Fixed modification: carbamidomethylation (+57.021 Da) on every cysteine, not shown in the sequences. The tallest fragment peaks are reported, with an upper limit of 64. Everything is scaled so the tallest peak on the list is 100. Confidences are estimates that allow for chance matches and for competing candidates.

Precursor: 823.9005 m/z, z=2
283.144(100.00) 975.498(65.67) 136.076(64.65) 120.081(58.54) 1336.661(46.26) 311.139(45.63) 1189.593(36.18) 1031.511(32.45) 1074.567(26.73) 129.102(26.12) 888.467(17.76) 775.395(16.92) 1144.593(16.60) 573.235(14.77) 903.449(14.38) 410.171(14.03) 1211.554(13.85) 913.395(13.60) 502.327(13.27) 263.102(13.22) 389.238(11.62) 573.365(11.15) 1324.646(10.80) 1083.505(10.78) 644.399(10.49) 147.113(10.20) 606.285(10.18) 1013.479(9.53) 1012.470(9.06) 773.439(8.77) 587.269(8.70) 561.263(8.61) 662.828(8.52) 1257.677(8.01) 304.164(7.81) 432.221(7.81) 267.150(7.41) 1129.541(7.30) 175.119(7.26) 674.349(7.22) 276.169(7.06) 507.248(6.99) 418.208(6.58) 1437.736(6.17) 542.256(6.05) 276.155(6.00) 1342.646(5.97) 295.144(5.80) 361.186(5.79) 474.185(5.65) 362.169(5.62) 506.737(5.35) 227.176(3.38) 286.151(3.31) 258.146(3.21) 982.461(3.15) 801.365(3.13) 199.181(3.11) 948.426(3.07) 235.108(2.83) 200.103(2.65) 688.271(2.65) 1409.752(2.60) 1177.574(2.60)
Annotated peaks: 147.113 y1 +K; 276.155 y2 +E; 389.238 y3 +L; 502.327 y4 +L; 573.365 y5 +A; 644.399 y6 +A; 773.439 y7 +E; 888.467 y8 +D; 975.498 y9 +S; 1074.567 y10 +V; 1189.593 y11 +N[+0.9840]; 1336.661 y12 +F; 311.139 b2 +YF; 573.235 b4 +FN[+0.9840]; 129.102 y1-H2O; 258.146 y2-H2O; 283.144 a2; 199.181 internal-LL-CO; 227.176 internal-LL; 235.108 internal-FN[+0.9840]-CO; 263.102 internal-FN[+0.9840]; 267.150 internal-FF-CO; 295.144 internal-FF; 362.169 internal-FN[+0.9840]V; 410.171 internal-FFN[+0.9840]; 120.081 imm F; 136.076 imm Y
Shortlist:
1. YFFN[+0.9840]VSDEAALLEK (very strong)
Modified residues: deamidation on N4; Formula: C77H111N15O25; Calculated monoisotopic mass: 1645.7876 Da; Precursor error: -0.7 ppm; Cleavages seen: 12 of 13; Source protein: Integrin alpha-2 (ITGA2, P17301); Protein positions: 340-353; Observed mass: 1645.786 Da

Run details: Organism: Homo sapiens. The sample: material: lung tissue; clinical group: adjacent non-malignant lung tissue; method: nanoLC-MS/MS, Q Exactive Plus, data-dependent, label-free. enzyme=trypsin. The spectra were recorded with HCD fragmentation.